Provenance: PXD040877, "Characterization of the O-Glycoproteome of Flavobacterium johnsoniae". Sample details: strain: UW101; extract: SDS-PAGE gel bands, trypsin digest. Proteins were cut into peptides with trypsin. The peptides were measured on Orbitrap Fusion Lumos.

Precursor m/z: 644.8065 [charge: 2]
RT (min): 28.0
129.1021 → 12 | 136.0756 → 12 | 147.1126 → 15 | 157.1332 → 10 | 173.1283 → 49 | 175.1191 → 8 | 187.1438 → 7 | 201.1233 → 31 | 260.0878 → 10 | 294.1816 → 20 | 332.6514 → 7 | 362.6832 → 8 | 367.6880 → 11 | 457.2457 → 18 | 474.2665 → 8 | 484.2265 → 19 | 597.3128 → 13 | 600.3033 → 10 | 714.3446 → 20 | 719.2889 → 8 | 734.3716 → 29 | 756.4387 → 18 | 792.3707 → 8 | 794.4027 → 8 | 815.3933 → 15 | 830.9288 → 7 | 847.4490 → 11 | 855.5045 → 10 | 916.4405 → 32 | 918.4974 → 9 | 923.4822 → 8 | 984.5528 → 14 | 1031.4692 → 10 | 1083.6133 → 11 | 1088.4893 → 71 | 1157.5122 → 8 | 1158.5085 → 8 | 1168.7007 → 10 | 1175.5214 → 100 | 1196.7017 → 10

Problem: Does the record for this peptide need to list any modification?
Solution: Yes, the peptide has methylation on E8.

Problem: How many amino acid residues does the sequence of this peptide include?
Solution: 11 amino acid residues.

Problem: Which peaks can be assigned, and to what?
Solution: y(1)-H2O 129.1021, immonium Y 136.0756, y(1) 147.1126, a(2) 173.1283, b(2) 201.1233, SGD internal 260.0878, y(2) 294.1816, y(3) 457.2457, y(4) 600.3033, y(5) 714.3446, y(6) 815.3933, y(7) 916.4405, y(8) 1031.4692, y(9) 1088.4893, y(10)-H2O 1157.5122, y(10)-H2O iso1 1158.5085, y(10) 1175.5214

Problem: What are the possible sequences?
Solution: ISGDTTNE(me)YFK
Confidence: probable, 90%

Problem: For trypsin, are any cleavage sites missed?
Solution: None present.

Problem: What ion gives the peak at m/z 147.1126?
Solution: At m/z 147.1126 the ion is y(1), which denotes the last residue (K), charge 1+.

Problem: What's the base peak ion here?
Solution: m/z 1175.5214 is due to y(10), that is, the last 10 residues (SGDTTNEYFK), charge 1+.